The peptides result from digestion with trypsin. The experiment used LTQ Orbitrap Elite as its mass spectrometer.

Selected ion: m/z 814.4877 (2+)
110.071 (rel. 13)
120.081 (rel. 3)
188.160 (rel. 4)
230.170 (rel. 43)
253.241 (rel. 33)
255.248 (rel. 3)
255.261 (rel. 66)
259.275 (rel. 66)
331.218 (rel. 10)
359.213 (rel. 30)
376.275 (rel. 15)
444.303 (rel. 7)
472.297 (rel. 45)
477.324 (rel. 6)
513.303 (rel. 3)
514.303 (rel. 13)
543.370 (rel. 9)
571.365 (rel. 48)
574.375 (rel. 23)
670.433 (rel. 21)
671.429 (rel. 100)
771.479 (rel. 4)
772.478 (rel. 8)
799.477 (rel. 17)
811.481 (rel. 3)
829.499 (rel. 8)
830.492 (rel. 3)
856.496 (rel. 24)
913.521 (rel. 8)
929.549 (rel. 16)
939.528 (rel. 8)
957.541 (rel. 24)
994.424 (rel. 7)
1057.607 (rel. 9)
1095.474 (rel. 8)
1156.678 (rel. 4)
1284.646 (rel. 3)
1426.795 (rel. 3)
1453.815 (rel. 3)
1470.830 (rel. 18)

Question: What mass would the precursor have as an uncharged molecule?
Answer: Multiplying (m/z − 1.00728) by 2 gives a neutral mass of 1626.961 Da.

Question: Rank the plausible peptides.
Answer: [+229.1629]-ELVVEGTPPTK[+229.1629]
Estimated probability: 99%

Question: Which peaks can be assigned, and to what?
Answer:
* 376.28 = y_1
* 477.32 = y_2
* 574.38 = y_3
* 671.43 = y_4
* 772.48 = y_5
* 829.50 = y_6
* 1057.61 = y_8
* 1156.68 = y_9
* 359.21 = b_1
* 472.30 = b_2
* 571.37 = b_3
* 670.43 = b_4
* 799.48 = b_5
* 856.50 = b_6
* 957.54 = b_7
* 811.48 = y_6-18
* 939.53 = b_7-18
* 331.22 = a_1
* 444.30 = a_2
* 543.37 = a_3
* 771.48 = a_5
* 929.55 = a_7
* 230.17 = whole tag

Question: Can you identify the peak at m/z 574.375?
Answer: m/z 574.375 is identified as y_3, representing the last 3 residues (PTK), charge 1+.

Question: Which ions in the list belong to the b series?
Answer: b1, b2, b3, b4, b5, b6 and b7.

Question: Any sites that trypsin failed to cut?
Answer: Missed sites: 0.